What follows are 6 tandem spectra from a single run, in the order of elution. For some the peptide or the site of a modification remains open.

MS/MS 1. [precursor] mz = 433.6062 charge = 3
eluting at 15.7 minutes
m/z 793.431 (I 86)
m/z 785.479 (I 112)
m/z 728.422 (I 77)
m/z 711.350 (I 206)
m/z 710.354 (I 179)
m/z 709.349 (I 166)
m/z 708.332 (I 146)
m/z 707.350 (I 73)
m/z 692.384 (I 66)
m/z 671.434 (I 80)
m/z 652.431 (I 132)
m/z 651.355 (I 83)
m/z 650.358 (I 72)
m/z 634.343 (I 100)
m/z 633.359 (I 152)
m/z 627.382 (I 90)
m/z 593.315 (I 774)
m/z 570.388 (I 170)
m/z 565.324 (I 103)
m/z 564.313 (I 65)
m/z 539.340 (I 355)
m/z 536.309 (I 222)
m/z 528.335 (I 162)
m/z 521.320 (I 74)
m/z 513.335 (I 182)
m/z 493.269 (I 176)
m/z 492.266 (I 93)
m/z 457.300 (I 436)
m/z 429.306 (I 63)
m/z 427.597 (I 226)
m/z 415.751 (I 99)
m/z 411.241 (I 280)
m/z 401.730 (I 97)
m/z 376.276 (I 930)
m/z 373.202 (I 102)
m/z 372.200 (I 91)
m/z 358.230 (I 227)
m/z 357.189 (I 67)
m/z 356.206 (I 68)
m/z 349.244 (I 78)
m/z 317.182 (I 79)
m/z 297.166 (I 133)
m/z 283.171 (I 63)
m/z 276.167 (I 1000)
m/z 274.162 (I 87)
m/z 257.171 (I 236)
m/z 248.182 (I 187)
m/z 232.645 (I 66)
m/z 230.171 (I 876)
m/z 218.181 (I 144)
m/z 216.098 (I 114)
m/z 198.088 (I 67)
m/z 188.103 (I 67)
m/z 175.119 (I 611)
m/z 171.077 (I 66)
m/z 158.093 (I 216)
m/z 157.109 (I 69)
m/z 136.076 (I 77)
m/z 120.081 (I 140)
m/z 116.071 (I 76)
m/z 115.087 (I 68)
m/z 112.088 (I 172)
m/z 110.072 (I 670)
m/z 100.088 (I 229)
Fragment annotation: 110.072 imm(H); 230.171 whole tag; 257.171 y2 2+; 356.206 y4-NH3 2+; 358.230 b1; 376.276 y1; 427.597 precursor-NH3 3+; 429.306 a2; 457.300 b2; 513.335 y2; 570.388 b3; 627.382 y3; 671.434 b4; 728.422 y4; 785.479 b5
Possible sequences:
  (tmt)-QVITNHK(tmt) isolated at M+1, fairly high
Formula: C52[13C]8H102N14[15N]2O15
Share of listed intensity explained: 36%
Order not shown by the fragments: none

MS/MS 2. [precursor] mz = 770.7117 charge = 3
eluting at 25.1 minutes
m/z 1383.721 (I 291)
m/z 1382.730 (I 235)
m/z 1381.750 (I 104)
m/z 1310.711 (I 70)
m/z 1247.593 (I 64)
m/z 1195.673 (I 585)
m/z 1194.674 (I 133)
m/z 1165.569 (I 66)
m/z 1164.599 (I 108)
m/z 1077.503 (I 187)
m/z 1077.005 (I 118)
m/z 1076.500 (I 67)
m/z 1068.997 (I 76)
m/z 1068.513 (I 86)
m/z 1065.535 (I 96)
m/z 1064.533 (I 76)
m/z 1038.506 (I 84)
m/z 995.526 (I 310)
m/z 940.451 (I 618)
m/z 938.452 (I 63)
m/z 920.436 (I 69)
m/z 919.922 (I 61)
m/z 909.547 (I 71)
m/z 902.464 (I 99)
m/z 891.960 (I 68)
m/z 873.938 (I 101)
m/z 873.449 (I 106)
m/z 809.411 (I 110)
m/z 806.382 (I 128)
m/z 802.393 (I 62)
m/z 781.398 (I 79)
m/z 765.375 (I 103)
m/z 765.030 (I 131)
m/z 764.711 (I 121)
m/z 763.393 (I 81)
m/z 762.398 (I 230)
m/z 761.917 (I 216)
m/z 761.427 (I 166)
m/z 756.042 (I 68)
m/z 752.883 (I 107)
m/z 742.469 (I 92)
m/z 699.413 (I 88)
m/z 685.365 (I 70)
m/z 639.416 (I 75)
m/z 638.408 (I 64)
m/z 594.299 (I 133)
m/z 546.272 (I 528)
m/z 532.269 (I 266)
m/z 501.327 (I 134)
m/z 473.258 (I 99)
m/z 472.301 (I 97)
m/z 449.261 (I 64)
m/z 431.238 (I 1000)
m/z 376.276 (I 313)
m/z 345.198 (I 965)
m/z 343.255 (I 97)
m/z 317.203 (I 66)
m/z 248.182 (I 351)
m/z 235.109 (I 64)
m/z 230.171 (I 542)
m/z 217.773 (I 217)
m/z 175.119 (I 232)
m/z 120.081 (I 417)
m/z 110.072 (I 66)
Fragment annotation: 110.072 imm(H); 120.081 imm(F); 175.119 y1; 230.171 whole tag; 343.255 b1; 431.238 y4; 472.301 b2; 532.269 y9 2+; 546.272 y5; 752.883 b10 2+; 764.711 precursor-H2O 3+; 765.030 precursor-NH3 3+; 806.382 y7; 873.938 b12-H2O 2+; 919.922 y15 2+; 940.451 b13 2+; 1068.513 b16 2+; 1247.593 b8
Possible sequences:
  (tmt)-LEHTFC(cam)TETRPYN(deam)QGAR, medium

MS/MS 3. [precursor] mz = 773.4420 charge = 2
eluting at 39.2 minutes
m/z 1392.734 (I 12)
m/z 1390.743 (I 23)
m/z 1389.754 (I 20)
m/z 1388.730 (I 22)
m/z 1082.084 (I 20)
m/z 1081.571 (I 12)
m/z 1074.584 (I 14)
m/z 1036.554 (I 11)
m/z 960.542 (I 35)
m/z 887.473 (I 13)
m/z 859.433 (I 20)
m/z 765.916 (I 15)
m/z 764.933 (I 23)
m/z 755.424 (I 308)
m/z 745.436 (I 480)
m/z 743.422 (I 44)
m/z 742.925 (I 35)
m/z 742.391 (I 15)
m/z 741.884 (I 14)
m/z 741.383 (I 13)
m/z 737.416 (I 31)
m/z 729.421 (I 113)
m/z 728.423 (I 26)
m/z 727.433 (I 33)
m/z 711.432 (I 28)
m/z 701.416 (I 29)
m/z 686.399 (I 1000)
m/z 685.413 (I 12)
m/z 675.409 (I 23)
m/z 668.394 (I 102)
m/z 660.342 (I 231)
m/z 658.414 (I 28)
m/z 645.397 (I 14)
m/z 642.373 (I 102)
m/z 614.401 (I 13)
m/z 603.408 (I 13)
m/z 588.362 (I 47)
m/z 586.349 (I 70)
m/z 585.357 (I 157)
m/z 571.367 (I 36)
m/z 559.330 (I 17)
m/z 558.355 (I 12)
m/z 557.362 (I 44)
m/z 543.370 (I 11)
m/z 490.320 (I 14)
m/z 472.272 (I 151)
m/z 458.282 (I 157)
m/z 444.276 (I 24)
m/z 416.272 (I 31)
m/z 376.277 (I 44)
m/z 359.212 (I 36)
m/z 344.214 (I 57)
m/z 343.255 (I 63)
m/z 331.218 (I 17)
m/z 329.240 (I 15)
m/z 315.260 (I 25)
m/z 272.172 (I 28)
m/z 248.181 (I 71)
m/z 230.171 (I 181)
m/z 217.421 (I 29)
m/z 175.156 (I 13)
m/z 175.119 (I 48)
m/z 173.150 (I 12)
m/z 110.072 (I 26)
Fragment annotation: 230.171 whole tag; 331.218 a1; 359.212 b1; 376.277 y1; 490.320 y2; 603.408 y3; 764.933 precursor-NH3 2+; 960.542 y6; 1074.584 y7
Possible sequences:
  (tmt)-EINPEMLNK(tmt), fairly high
Formula: C62[13C]8H118N14[15N]2O20S
Share of listed intensity explained: 9%
Order not shown by the fragments: P4-M6

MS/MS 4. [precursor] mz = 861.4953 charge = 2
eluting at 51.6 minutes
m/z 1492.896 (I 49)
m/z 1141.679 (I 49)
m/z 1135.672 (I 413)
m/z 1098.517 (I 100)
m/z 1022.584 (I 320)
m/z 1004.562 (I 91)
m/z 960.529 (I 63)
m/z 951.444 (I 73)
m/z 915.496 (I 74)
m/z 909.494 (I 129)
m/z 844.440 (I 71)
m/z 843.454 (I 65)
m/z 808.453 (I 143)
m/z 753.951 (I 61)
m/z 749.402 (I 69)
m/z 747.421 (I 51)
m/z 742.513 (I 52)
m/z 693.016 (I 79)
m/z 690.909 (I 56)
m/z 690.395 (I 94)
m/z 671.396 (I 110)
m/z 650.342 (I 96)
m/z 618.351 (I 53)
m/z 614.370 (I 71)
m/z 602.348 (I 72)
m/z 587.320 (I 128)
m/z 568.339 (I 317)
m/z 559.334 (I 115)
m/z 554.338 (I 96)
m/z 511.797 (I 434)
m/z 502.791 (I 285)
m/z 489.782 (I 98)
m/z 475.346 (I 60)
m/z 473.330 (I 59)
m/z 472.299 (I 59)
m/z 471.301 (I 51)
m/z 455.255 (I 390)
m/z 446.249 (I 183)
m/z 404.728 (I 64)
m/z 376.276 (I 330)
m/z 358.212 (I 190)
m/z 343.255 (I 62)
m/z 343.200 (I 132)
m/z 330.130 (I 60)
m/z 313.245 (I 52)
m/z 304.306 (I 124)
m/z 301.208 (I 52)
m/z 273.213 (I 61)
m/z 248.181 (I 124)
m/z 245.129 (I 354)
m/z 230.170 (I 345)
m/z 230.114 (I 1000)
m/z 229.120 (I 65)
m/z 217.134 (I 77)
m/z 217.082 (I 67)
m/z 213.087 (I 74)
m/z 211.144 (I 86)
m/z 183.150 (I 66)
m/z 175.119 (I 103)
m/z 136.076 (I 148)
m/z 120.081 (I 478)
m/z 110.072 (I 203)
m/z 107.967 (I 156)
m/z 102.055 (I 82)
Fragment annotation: 102.055 imm(E); 110.072 imm(H); 120.081 imm(F); 183.150 internal-IP-CO; 211.144 internal-IP; 213.087 y2-NH3; 217.134 internal-PF-CO; 230.114 y2; 230.170 whole tag; 245.129 internal-PF; 343.200 y3; 343.255 b1; 358.212 internal-IPF; 446.249 b7-H2O 2+; 455.255 b7 2+; 471.301 internal-LIPF; 472.299 b2; 502.791 b8-H2O 2+; 511.797 b8 2+; 559.334 b9-H2O 2+; 568.339 b9 2+; 587.320 y5; 614.370 b4; 671.396 b5; 690.395 b11 2+; 808.453 b6; 909.494 b7; 1022.584 b8; 1135.672 b9; 1492.896 b12
Possible sequences:
  (tmt)-LEAAGHTLIPFLPN, high
Formula: C78[13C]4H129N18[15N]O21
Share of listed intensity explained: 69%
Order not shown by the fragments: P10-F11, P13-N14

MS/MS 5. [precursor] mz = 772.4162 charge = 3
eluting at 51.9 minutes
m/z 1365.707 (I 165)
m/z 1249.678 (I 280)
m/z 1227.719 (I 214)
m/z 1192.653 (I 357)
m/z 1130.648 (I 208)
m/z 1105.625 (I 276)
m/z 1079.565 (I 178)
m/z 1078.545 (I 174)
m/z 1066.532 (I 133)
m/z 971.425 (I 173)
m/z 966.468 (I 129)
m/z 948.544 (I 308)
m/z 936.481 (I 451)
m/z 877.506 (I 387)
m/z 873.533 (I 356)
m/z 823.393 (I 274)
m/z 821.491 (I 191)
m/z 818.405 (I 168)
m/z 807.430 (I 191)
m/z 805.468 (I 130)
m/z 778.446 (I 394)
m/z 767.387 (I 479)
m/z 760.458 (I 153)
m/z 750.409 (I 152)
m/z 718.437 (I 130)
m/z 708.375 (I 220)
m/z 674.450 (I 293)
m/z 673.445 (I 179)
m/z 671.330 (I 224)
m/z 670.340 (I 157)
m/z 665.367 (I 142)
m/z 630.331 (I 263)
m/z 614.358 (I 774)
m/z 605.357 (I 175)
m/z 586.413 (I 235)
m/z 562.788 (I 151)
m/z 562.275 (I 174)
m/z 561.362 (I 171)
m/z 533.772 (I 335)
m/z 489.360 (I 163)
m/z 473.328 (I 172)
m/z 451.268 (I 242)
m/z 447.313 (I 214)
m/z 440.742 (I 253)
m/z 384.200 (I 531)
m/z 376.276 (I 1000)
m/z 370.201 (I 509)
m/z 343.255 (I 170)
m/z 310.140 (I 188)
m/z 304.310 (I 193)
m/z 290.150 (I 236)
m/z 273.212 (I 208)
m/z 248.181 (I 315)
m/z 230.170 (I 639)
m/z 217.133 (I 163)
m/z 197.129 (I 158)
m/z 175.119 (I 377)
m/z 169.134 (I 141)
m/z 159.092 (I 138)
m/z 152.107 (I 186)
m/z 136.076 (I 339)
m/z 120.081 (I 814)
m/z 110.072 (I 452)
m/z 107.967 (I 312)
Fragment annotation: 110.072 imm(H); 120.081 imm(F); 136.076 imm(Y); 175.119 y1; 230.170 whole tag; 384.200 b5 2+; 440.742 b6 2+; 451.268 y3; 533.772 b8 2+; 562.275 b9 2+; 630.331 b4; 665.367 y5; 767.387 b5; 778.446 y6; 877.506 y7; 948.544 y8; 1066.532 b8; 1192.653 y10; 1249.678 y11
Possible sequences:
  (tmt)-Q(-nh3)STTHLADGPFAVLVDYIR, medium

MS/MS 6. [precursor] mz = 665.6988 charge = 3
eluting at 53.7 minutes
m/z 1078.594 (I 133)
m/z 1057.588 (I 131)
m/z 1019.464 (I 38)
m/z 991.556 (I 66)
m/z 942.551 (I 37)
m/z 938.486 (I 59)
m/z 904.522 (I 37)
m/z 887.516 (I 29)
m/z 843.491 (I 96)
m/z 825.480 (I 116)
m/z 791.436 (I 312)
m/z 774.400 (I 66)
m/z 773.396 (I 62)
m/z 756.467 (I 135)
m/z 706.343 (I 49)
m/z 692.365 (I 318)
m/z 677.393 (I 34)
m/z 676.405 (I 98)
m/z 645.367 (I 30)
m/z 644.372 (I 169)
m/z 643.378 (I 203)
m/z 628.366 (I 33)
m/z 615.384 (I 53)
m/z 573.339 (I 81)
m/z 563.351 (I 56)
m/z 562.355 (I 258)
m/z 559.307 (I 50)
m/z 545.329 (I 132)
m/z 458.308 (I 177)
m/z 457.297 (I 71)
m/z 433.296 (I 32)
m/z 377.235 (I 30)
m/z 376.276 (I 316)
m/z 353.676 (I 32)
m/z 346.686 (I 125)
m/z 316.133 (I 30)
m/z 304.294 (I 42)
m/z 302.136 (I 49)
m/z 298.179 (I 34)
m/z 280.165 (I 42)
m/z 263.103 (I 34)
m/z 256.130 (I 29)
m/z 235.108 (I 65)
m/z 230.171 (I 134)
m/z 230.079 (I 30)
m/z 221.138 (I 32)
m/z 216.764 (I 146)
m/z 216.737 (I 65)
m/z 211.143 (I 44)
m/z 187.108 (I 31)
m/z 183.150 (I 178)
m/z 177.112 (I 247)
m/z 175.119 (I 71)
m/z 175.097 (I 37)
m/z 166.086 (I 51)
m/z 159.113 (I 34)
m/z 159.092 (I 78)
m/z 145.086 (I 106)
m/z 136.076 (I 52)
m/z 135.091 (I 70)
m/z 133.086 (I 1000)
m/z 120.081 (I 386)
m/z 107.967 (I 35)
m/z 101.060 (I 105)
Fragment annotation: 120.081 imm(F); 159.092 imm(W); 230.171 whole tag; 302.136 internal-SVD; 376.276 y1; 457.297 b2; 545.329 y2-NH3; 562.355 y2; 615.384 a3; 643.378 b3; 676.405 y3; 756.467 b4; 774.400 y4-NH3; 791.436 y4; 825.480 b5-H2O; 843.491 b5; 938.486 y5; 942.551 b6; 1057.588 b7
Possible sequences:
  (tmt)-LNWLSVDFN(deam)NWK(tmt), low
  (tmt)-LNWLSVDFNN(deam)WK(tmt), low
Too few site-determining ions to place the modification firmly.

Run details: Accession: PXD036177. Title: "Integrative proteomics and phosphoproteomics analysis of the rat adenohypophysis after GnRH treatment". The specimen is from Rattus norvegicus. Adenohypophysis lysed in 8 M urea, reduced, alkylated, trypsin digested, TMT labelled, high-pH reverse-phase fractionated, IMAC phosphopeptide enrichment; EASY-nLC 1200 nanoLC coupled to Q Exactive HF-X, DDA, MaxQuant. For digestion, trypsin was used. Which fragmentation method? HCD.